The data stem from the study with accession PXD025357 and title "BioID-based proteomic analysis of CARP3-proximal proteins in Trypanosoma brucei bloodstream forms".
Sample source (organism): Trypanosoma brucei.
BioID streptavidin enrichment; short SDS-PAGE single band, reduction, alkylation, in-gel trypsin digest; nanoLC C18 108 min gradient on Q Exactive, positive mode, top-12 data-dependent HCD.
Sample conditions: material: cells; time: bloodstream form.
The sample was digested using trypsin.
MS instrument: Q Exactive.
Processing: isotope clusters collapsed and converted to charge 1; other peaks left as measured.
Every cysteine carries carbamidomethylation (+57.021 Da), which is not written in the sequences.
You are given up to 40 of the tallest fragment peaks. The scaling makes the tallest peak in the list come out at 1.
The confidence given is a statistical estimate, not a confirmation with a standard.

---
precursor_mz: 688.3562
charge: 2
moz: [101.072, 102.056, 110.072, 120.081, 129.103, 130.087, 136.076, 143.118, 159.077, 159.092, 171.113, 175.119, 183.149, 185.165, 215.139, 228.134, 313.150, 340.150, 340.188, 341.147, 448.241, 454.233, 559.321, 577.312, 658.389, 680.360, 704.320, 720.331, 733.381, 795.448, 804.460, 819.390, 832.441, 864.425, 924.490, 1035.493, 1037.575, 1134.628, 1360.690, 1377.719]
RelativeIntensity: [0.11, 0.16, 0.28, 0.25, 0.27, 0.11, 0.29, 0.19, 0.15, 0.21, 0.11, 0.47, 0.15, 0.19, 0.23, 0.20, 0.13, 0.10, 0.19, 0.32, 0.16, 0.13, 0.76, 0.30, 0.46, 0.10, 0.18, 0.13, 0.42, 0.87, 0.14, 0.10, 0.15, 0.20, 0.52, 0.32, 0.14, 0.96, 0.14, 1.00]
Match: GLGLGNMGTEGITR
How sure: good
Other contenders: none in contention
Modified residues: none | Molecular formula: C56H98N18O20S | Calculated mass: 1374.6925 Da | Share of listed intensity explained: 18% | Cleavages seen: 6 of 13 | From protein: Myosin heavy chain kinase A, putative (Tb08.10K10.110, Q57YU7) | Residues: 240-253 | Species: Trypanosoma brucei | Neutral mass: 1374.698 Da | Order not fixed by the main ion series: G1-L2, G5-N6, G8-T13
Peak assignments:
* 102.056 = immonium E
* 143.118 = a2
* 171.113 = b2
* 175.119 = y1
* 228.134 = b3
* 733.381 = y7
* 864.425 = y8
* 1035.493 = y10